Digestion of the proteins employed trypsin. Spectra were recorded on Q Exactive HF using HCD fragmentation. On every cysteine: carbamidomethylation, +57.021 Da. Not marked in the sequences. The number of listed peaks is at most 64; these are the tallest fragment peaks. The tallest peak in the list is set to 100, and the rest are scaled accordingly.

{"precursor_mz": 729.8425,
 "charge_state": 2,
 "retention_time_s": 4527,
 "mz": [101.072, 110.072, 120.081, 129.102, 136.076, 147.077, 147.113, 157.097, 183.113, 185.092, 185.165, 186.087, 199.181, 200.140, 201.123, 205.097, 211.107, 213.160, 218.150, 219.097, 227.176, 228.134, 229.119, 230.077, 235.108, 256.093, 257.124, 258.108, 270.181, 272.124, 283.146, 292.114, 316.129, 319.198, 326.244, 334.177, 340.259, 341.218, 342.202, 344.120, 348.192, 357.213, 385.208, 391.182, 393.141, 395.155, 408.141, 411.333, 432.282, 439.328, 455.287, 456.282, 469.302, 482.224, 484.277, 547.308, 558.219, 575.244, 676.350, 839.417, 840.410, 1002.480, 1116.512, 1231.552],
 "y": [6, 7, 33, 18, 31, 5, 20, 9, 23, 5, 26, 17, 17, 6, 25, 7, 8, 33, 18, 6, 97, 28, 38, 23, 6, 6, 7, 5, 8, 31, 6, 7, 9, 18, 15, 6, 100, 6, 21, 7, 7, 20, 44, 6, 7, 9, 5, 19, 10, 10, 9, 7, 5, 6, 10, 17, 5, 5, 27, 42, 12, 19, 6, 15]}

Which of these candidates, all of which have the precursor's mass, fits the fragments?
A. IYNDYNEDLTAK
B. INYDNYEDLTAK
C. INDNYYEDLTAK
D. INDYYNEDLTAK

C fits best. Looking at matched b and y ions, we get 6 for A, 9 for B, 11 for C and 9 for D.

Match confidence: very strong
Fragment ions:
y1: 147.113
y2: 218.150
y3: 319.198
y4: 432.282
y5: 547.308
y6: 676.350
y7: 839.417
y8: 1002.480
y9: 1116.512
y10: 1231.552
b2: 228.134
y1-H2O: 129.102
y2-NH3: 201.123
b2-NH3: 211.107
a2: 200.140
internal-NDN: 344.120
internal-DNY: 393.141
internal-YED: 408.141
immonium Y: 136.076